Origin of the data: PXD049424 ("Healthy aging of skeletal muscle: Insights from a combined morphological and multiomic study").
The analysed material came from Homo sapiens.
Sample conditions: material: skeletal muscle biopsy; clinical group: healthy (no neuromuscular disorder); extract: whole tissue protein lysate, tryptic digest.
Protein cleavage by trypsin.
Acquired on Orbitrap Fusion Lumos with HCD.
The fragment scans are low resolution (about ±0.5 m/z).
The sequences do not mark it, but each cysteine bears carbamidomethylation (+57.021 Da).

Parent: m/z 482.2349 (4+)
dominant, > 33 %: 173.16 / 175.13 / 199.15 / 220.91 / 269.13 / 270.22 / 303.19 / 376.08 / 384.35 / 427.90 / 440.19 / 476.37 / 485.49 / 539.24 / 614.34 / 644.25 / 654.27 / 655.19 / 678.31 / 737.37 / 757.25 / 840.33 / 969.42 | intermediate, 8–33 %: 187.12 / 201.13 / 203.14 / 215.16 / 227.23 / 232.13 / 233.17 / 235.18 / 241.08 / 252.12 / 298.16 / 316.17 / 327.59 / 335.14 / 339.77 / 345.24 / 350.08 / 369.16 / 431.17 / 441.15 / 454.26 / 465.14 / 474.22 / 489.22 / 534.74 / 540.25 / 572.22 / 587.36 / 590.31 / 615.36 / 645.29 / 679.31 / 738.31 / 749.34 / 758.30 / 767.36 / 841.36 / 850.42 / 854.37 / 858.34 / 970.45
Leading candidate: MHPYDLTVDSLDVHAGR
Reliability: almost certain, 99%
Modifications: none
Mass error: +0.2 ppm
Matched intensity: 53%
Cleavages seen: 13 of 16
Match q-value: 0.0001
Source protein: AMP deaminase 1 (AMPD1, P23109)
Protein positions: 350-366
Matched peaks: 269.13 is b2, 485.49 is y9(2+), 654.27 is y6, 440.19 is y4, 644.25 is b5, 303.19 is y3, 539.24 is y5, 427.90 is y8(2+), 757.25 is b6, 840.33 is b7-18, 384.35 is y7(2+), 655.19 is y6 iso1, 175.13 is y1, 969.42 is y9, 327.59 is y6(2+), 854.37 is y8, 441.15 is y4 iso1, 645.29 is b5 iso1, 534.74 is y10(2+), 767.36 is y7, 241.08 is a2, 232.13 is y2, 758.30 is b6 iso1, 970.45 is y9 iso1, 858.34 is b7, 841.36 is b7-18 iso1, 749.34 is y7-18, 540.25 is y5 iso1